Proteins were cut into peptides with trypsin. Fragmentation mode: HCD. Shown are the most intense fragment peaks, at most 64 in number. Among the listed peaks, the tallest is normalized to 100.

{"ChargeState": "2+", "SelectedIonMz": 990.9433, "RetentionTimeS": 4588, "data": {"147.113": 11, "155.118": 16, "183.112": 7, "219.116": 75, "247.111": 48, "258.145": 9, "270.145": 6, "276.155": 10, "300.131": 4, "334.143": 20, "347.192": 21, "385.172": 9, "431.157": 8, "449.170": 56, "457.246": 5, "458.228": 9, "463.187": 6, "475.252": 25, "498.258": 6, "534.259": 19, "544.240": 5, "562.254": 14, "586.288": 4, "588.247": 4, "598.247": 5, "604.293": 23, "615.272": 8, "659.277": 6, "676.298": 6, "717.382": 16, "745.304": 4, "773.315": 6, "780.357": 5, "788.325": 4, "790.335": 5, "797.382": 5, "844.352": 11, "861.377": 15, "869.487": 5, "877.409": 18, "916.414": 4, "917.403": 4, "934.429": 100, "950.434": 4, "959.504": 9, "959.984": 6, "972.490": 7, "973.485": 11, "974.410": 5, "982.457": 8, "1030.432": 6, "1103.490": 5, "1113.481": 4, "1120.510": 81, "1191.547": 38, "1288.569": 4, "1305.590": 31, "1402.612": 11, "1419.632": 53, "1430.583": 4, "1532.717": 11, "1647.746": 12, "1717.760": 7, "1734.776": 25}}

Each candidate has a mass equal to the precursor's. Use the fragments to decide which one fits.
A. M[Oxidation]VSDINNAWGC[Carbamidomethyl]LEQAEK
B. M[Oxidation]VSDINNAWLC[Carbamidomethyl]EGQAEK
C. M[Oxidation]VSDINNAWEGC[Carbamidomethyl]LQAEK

A, which is M[Oxidation]VSDINNAWGC[Carbamidomethyl]LEQAEK.

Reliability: 99%
Explained peaks: {"y1": 147.113, "b2-64": 183.112, "a2": 219.116, "b2": 247.111, "y2-18": 258.145, "b3-64": 270.145, "y2": 276.155, "int(NNA)": 300.131, "b3": 334.143, "y3": 347.192, "b4-64": 385.172, "b4-18": 431.157, "b4": 449.170, "y4-17": 458.228, "y4": 475.252, "b5-64": 498.258, "a5": 534.259, "b5-18": 544.240, "b5": 562.254, "y5-18": 586.288, "y5": 604.293, "b6-17": 659.277, "b6": 676.298, "y6": 717.382, "b7-17": 773.315, "b7": 790.335, "b8-64": 797.382, "b8-17": 844.352, "b8": 861.377, "y7": 877.409, "y8-18": 916.414, "y8-17": 917.403, "y8": 934.429, "b9-17": 1030.432, "y9-17": 1103.490, "y9": 1120.510, "y10": 1191.547, "y11-17": 1288.569, "y11": 1305.590, "y12-17": 1402.612, "y12": 1419.632, "y13": 1532.717, "y14": 1647.746, "y15-17": 1717.760, "y15": 1734.776}